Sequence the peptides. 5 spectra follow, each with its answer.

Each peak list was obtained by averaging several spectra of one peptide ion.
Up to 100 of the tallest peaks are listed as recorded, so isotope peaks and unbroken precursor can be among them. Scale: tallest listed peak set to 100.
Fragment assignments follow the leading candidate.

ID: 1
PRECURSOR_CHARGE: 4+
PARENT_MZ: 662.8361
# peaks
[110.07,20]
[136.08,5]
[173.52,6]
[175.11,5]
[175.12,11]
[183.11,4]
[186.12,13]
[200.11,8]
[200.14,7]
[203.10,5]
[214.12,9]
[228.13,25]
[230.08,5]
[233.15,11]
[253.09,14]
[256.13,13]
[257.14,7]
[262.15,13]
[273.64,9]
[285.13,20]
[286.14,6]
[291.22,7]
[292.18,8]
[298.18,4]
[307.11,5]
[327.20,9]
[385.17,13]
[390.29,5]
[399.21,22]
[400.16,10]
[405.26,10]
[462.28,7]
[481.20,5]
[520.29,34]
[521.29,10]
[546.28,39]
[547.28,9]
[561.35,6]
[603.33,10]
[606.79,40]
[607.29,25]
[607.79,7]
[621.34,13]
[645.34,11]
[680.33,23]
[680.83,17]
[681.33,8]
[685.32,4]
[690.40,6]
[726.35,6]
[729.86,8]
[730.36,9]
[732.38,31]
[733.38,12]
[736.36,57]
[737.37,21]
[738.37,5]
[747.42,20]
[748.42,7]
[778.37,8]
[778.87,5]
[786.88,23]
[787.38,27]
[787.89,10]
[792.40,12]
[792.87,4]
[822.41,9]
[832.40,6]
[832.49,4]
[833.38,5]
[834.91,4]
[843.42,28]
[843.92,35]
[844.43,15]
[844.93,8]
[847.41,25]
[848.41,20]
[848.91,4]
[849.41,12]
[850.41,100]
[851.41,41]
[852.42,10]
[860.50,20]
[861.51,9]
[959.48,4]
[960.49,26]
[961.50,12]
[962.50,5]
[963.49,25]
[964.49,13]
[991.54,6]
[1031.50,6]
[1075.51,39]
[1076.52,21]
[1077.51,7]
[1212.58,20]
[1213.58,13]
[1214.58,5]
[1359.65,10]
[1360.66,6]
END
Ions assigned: 850.41 b6, 736.36 b5, 851.41 b6 13C, 606.79 y10++, 1075.51 y9, 546.28 y4, 843.92 y14++ 13C, 520.29 b3, 732.38 y6, 843.42 y14++, 787.38 y13++ 13C, 960.49 y8, 607.29 y10++ 13C, 228.13 int. NI, 963.49 b7, 847.41 y7, 786.88 y13++, 680.33 y11++, 399.21 y3, 737.37 b5 13C, 1076.52 y9 13C, 1212.58 y10, 285.13 int. FH, 110.07 imm H, 848.41 y7 13C, 680.83 y11++ 13C, 844.43 y14++ 13C2, 253.09 int. HD, 964.49 b7 13C, 186.12 int. NV-CO, 621.34 b4, 1213.58 y10 13C, 262.15 y2, 733.38 y6 13C, 961.50 y8 13C, 849.41 y7 13C2, 175.12 y1, 645.34 y5, 521.29 b3 13C, 400.16 int. FHD, 603.33 b4-H2O, 852.42 b6 13C2, 405.26 b2, 787.89 y13++ 13C2, 1359.65 y11, 822.41 a6, 273.64 y4++, 547.28 y4 13C, 214.12 int. NV, 327.20 int. LNV, 730.36 y12++ 13C, 844.93 y14++ 13C3, 729.86 y12++, 292.18 b1, 681.33 y11++ 13C2, 778.37 y13-NH3++, 200.11 y3++, 607.79 y10++ 13C2, 257.14 int. FH-CO, 200.14 int. NI-CO, 1077.51 y9 13C2, 832.40 b6-H2O, 1360.66 y11 13C, 286.14 int. FH 13C, 778.87 y13-NH3++ 13C, 833.38 b6-NH3, 962.50 y8 13C2, 230.08 int. DN, 1214.58 y10 13C2, 738.37 b5 13C2, 481.20 int. HDID, 834.91 y14-NH3++
Best match: (itraq4)-FLDTDNILNVFHDIDSVFHSR [near certain, 99%]
Molecular formula: C117[13C]3H178N31[15N]O36
Explained intensity: 85%
Bond coverage: 20 of 20
Order not fixed by the main ion series: none

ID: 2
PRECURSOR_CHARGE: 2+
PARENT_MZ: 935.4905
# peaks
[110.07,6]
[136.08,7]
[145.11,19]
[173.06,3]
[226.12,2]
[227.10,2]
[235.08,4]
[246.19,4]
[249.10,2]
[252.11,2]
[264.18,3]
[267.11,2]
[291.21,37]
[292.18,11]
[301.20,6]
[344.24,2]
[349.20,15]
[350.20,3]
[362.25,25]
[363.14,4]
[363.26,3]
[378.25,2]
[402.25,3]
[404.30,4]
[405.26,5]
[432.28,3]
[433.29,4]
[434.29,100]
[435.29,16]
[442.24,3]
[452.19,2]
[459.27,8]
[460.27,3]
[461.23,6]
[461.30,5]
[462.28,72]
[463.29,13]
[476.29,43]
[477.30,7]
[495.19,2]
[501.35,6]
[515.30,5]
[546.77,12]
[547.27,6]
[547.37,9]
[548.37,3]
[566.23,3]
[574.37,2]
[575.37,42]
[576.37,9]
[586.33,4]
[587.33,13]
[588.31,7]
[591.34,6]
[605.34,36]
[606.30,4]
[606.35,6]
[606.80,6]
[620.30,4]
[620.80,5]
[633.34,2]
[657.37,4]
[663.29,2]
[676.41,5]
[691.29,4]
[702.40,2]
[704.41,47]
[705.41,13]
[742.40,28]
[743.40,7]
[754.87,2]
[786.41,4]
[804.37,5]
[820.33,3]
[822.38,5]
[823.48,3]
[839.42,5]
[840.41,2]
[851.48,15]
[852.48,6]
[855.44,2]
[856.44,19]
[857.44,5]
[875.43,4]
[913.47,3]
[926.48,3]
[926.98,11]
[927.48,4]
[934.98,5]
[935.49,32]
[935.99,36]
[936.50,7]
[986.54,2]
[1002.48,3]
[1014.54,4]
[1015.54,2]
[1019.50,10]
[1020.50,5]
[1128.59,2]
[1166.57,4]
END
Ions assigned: 434.29 a3, 462.28 b3, 704.41 b5, 476.29 y3, 575.37 b4, 291.21 y1, 605.34 y4, 935.99 parent++ 13C, 935.49 parent++, 742.40 y5, 362.25 y2, 145.11 tag ion, 856.44 y6, 435.29 a3 13C, 349.20 b2, 851.48 b6, 705.41 b5 13C, 587.33 y4-H2O, 463.29 b3 13C, 926.98 parent-NH3++, 292.18 b1, 1019.50 y7, 547.37 a4, 576.37 b4 13C, 459.27 y3-NH3, 477.30 y3 13C, 743.40 y5 13C, 936.50 parent++ 13C2, 588.31 y4-NH3, 136.08 imm Y, 110.07 imm H, 606.35 y4 13C, 852.48 b6 13C, 676.41 a5, 839.42 y6-NH3, 857.44 y6 13C, 1020.50 y7 13C, 1166.57 y8, 1014.54 b7, 927.48 parent-NH3++ 13C, 460.27 y3-NH3 13C, 363.26 y2 13C, 926.48 parent-H2O++, 548.37 a4 13C, 823.48 a6, 350.20 b2 13C, 264.18 a1, 1002.48 y7-NH3, 267.11 int. HE, 754.87 b11++, 1015.54 b7 13C, 1128.59 b8, 252.11 int. NH, 249.10 int. HE-H2O, 840.41 y6-NH3 13C, 452.19 int. HENA, 495.19 int. NHEN, 344.24 y2-H2O, 986.54 a7
Best match: (itraq4)-FGIIEFYNHENAK(itraq4) [near certain, 99%]
Molecular formula: C82[13C]6H128N20[15N]2O23
Explained intensity: 83%
Bond coverage: 12 of 12
Order not fixed by the main ion series: none

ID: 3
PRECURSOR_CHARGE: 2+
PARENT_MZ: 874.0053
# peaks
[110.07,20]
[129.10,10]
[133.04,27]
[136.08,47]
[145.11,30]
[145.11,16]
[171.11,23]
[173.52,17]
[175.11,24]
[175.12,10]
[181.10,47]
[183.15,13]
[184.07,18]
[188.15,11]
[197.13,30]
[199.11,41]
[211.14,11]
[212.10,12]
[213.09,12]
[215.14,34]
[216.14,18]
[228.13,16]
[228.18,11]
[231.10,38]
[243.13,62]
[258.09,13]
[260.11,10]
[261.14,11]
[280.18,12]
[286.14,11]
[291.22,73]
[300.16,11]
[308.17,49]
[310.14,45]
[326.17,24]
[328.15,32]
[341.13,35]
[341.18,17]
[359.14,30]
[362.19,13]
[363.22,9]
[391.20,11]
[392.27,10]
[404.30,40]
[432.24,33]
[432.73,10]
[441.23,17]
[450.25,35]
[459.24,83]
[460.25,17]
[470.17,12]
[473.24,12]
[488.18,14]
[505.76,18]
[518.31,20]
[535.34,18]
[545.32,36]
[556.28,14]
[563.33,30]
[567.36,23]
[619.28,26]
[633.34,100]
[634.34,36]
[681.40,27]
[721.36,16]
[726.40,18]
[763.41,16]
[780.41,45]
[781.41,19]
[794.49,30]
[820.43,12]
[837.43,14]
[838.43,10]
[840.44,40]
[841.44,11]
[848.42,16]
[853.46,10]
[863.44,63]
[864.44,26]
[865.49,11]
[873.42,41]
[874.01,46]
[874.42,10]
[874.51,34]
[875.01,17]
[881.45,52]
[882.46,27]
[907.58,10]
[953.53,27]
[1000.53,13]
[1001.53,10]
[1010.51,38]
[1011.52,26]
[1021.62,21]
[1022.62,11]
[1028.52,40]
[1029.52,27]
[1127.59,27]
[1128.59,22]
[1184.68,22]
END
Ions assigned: 291.22 y1, 136.08 imm Y, 874.01 parent++, 404.30 y2, 840.44 b6, 545.32 b4-H2O, 450.25 b3, 874.51 parent++ 13C, 432.24 b3-H2O, 794.49 y5, 563.33 b4, 145.11 tag ion, 681.40 y4, 953.53 b7, 567.36 y3, 1184.68 y8, 1021.62 y7, 726.40 b5, 535.34 a4, 875.01 parent++ 13C2, 865.49 parent-NH3++, 1022.62 y7 13C, 391.20 int. LYN, 841.44 b6 13C, 188.15 a1, 907.58 y6, 363.22 b2
Best match: (itraq4)-AFSLYNILNYLK(itraq4) [near certain, 99%]
Molecular formula: C79[13C]6H131N17[15N]2O20
Explained intensity: 29%
Bond coverage: 10 of 11
Order not fixed by the main ion series: A1-F2

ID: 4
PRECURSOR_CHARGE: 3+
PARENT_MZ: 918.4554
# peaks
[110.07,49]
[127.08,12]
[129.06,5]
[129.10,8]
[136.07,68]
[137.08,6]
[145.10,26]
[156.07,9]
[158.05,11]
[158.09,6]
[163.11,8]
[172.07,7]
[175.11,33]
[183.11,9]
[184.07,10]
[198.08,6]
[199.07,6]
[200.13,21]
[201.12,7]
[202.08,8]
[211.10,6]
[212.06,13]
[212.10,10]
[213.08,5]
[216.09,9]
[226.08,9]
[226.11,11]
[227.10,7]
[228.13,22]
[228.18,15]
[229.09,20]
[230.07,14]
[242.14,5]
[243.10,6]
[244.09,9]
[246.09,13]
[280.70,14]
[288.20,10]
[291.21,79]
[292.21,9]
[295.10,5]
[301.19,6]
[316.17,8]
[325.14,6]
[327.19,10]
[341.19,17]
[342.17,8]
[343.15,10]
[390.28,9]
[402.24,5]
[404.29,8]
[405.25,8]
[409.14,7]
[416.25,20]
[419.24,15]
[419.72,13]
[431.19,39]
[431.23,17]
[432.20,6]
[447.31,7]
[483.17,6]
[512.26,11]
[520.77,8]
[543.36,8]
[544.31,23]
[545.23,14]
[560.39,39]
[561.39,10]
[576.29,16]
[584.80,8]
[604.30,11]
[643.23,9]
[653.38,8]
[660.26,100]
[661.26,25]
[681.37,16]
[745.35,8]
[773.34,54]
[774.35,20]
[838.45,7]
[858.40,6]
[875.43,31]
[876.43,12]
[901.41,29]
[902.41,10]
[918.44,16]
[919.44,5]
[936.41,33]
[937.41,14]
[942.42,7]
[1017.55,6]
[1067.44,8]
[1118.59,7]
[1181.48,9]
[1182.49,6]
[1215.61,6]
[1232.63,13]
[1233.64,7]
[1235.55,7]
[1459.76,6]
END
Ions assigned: 660.26 b5, 291.21 y1, 136.07 imm Y, 773.34 b6, 431.19 b3, 560.39 y3, 936.41 b7, 145.10 tag ion, 661.26 b5 13C, 774.35 b6 13C, 918.44 parent+++, 280.70 y3++, 937.41 b7 13C, 545.23 b4, 1232.63 y9, 561.39 y3 13C, 343.15 int. NDI, 643.23 b5-NH3, 292.21 y1 13C, 1181.48 b9, 316.17 b2, 745.35 a6, 543.36 y3-NH3, 342.17 int. NIN, 1067.44 b8, 409.14 int. YMN, 1233.64 y9 13C, 1118.59 y8, 447.31 y2, 1459.76 y11, 1182.49 b9 13C, 137.08 imm Y 13C, 1017.55 y7, 1215.61 y9-NH3, 432.20 b3 13C
Best match: (itraq4)-GNDNDIYMNININTNNNDIRK(itraq4) [near certain, 99%]
Molecular formula: C108[13C]6H185N35[15N]2O40S
Explained intensity: 48%
Bond coverage: 15 of 20
Order not fixed by the main ion series: G1-N2, N11-I12, N15-D18

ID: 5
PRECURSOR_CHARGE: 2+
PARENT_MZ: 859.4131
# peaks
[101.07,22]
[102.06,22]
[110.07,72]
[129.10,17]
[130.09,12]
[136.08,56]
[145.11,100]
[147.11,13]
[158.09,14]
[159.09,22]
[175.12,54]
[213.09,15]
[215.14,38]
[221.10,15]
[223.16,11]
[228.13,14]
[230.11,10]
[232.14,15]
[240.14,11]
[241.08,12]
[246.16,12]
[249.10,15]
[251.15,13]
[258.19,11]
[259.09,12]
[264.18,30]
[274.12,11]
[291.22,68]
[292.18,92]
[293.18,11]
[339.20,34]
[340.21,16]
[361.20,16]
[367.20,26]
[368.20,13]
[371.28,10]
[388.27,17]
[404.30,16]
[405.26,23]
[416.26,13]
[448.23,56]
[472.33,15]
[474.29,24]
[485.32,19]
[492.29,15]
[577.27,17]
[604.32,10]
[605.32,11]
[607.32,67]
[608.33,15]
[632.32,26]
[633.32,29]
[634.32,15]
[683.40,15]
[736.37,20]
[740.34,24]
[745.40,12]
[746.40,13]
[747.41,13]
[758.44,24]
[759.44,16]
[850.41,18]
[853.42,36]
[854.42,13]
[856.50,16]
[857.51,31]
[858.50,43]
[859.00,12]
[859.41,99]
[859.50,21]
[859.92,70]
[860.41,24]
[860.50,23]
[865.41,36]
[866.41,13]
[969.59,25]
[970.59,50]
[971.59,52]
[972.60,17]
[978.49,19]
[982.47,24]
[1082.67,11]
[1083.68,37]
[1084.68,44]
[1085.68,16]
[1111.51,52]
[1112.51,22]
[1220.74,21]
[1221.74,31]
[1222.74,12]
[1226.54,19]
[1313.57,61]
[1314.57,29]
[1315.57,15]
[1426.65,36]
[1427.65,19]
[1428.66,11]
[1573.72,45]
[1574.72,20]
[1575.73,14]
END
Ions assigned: 145.11 tag ion, 859.41 parent++, 292.18 b1, 859.92 parent++ 13C, 607.32 b4, 1313.57 y10, 448.23 y3, 136.08 imm Y, 175.12 y1, 1111.51 y8, 865.41 b6, 853.42 y6, 1426.65 y11, 264.18 a1, 1314.57 y10 13C, 982.47 y7, 860.41 parent++ 13C2, 474.29 b3-H2O, 740.34 y5, 405.26 b2, 1112.51 y8 13C, 102.06 imm E, 159.09 imm W, 736.37 b5, 1427.65 y11 13C, 978.49 b7, 1226.54 y9, 850.41 parent-H2O++, 577.27 y4, 361.20 y2, 608.33 b4 13C, 1315.57 y10 13C2, 492.29 b3, 158.09 y1-NH3, 854.42 y6 13C, 866.41 b6 13C, 293.18 b1 13C, 1428.66 y11 13C2
Best match: (itraq4)-FISDEELYESWR [near certain, 99%]
Molecular formula: C76[13C]3H112N17[15N]O25
Explained intensity: 49%
Bond coverage: 11 of 11
Order not fixed by the main ion series: none

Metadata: The sample analysed here came from Plasmodium falciparum. The method of fragmentation was HCD.